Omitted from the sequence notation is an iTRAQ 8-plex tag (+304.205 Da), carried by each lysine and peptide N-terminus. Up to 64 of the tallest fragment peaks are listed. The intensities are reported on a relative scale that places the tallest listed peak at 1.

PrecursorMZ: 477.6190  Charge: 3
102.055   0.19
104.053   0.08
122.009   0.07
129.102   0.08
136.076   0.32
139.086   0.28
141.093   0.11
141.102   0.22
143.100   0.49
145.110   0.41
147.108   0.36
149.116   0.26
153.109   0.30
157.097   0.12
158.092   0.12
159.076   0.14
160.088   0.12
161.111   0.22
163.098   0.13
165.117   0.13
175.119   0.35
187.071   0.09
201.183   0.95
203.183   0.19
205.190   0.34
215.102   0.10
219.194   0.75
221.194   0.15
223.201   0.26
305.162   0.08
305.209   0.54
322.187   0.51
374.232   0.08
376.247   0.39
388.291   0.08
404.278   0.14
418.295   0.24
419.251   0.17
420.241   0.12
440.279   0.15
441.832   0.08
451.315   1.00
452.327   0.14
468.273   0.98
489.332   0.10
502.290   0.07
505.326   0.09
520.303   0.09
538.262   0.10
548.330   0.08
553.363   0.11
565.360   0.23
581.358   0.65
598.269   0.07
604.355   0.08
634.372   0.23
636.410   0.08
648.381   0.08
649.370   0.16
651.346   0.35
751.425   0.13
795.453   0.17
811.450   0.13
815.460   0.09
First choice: YLVDANK
Confidence: 99%
Error: -2.7 ppm
Matched intensity: 29%
Backbone bonds with an ion: 6 of 6
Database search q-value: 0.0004
Annotated peaks: {"451.32": "y1", "468.27": "b1", "581.36": "b2", "305.21": "whole tag", "136.08": "imm(Y)", "565.36": "y2", "795.45": "b4", "440.28": "a1", "751.43": "y4", "553.36": "a2", "548.33": "y2-17"}

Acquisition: The sample originates from Acanthochromis polyacanthus. Experimental condition: material: whole brain; time: juvenile, 5 weeks old; extract: protein, tryptic peptides, SCX fractionated; mixed channels: control and elevated CO2 (short-term, long-term, inter-generational) for sensitive and tolerant parental phenotypes. Proteins were subjected to digestion with trypsin. The mass spectrometer used for acquisition was Q Exactive HF.